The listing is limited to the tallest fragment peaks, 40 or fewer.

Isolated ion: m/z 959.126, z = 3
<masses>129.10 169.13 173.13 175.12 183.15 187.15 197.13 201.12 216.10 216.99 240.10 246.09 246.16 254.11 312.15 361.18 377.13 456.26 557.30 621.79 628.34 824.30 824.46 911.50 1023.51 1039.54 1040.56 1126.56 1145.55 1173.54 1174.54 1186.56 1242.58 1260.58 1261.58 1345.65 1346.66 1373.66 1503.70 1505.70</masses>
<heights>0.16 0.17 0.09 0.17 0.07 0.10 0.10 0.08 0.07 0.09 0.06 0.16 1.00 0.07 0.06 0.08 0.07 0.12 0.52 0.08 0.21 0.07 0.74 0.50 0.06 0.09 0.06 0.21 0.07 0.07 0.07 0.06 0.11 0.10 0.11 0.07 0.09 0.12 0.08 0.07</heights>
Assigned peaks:
- y1, 175.12
- y2, 246.16
- y3, 361.18
- y5, 557.30
- y6, 628.34
- y8, 824.46
- y9, 911.50
- y9++, 456.26
- y10, 1039.54
- y11, 1126.56
- b12, 1173.54
- b13, 1260.58
- b14, 1373.66
- b13-H2O, 1242.58
- b13-H2O++, 621.79
- a12, 1145.55
- internal-PV-CO, 169.13
- internal-SI-CO, 173.13
- internal-PV, 197.13
- internal-SI, 201.12
- internal-SQ, 216.10
- internal-MN, 246.09
- internal-PVD, 312.15
- internal-MNM, 377.13
- b12 isotope, 1174.54
- b13 isotope, 1261.58
What it could be:
1) IGDGATRENSTASIMNMSQSPVAPVDAR | 90%
Modifications: none
Matched intensity: 82%
Bonds covered: 12 of 27
Observed mass: 2874.356 Da

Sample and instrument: Experimental condition: material: conidial surface peptides (trypsin shaving); medium: potato dextrose agar. Enzyme used for proteolysis: trypsin. Acquired on Q Exactive HF.